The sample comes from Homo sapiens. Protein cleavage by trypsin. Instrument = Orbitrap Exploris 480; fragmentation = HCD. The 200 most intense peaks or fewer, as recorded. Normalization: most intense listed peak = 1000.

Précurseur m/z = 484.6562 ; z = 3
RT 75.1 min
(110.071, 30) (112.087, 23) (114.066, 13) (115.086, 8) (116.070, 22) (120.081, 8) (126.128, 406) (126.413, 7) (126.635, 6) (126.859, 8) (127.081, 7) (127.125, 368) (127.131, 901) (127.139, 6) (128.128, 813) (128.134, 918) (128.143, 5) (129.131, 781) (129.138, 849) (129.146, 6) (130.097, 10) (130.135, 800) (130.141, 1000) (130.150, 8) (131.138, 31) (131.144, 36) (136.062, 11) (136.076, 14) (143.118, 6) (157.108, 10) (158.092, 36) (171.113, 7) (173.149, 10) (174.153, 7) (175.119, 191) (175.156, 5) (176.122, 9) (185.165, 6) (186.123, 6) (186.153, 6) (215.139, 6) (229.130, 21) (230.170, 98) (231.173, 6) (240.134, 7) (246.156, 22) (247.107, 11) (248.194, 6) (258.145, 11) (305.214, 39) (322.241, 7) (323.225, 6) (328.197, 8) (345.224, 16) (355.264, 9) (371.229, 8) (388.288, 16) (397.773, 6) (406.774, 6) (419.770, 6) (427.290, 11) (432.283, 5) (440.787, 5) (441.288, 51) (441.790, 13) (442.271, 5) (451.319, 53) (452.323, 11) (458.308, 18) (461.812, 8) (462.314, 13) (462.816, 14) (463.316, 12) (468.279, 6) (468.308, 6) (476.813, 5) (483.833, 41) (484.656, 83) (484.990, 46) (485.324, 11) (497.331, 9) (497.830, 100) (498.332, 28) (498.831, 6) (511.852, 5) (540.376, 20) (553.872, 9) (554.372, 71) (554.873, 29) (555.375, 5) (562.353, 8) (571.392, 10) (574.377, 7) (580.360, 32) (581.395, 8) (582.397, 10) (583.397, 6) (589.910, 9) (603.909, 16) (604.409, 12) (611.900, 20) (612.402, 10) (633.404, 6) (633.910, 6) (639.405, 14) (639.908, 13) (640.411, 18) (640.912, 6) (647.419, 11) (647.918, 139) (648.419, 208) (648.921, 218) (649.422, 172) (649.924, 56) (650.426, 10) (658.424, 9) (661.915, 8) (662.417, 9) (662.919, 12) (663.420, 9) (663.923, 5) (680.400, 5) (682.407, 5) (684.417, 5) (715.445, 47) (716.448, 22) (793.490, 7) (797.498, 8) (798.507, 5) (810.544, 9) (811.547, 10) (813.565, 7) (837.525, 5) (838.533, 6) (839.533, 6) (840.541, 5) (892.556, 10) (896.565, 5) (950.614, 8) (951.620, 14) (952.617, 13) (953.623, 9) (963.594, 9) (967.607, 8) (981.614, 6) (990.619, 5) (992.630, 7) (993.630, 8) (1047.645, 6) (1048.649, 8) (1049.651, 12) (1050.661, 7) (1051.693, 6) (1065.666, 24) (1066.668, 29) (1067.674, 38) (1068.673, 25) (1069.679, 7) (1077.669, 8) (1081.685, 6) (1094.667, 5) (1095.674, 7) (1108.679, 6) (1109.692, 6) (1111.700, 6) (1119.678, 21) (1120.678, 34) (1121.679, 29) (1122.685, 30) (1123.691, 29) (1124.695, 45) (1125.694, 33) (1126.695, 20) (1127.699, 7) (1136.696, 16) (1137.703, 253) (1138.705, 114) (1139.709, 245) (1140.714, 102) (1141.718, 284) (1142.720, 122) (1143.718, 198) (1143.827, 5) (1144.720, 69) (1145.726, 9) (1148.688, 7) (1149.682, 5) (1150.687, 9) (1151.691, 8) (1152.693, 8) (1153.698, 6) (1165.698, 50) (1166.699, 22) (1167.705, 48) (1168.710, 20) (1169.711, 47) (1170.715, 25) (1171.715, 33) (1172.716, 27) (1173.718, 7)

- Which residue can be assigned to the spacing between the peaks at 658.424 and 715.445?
  Gap of 57.021 observed, consistent with residue mass 57.021 for glycine (G).

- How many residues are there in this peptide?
  It has 8 residues.

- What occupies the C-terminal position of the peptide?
  Residue: arginine (R).

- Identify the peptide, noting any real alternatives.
  1. (tmtpro)-K(tmtpro)GSLLVAR: 99%

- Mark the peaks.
  175.119 = y1; 246.156 = y2; 345.224 = y3; 458.308 = y4; 571.392 = y5; 658.424 = y6; 715.445 = y7; 397.773 = b2++; 441.288 = b3++; 497.830 = b4++; 554.372 = b5++; 603.909 = b6++; 157.108 = y1-H2O; 158.092 = y1-NH3; 229.130 = y2-NH3; 328.197 = y3-NH3; 640.411 = y6-H2O; 432.283 = b3-H2O++; 484.656 = p+++; 112.087 = imm. R-NH3; 305.214 = cleaved tag; 126.128 = reporter ion; 127.125 = reporter ion; 127.131 = reporter ion; 127.139 = reporter ion; 128.128 = reporter ion; 128.134 = reporter ion; 128.143 = reporter ion; 129.131 = reporter ion; 129.138 = reporter ion; 130.135 = reporter ion; 130.141 = reporter ion; 131.138 = reporter ion; 131.144 = reporter ion; 176.122 = y1 isotope; 441.790 = b3++ isotope; 484.990 = p+++ isotope; 485.324 = p+++ 2nd isotope; 498.332 = b4++ isotope; 498.831 = b4++ 2nd isotope; 554.873 = b5++ isotope; 555.375 = b5++ 2nd isotope; 604.409 = b6++ isotope; 716.448 = y7 isotope

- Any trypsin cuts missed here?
  1 (after K1).

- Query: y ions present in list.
  y1, y2, y3, y4, y5, y6 and y7.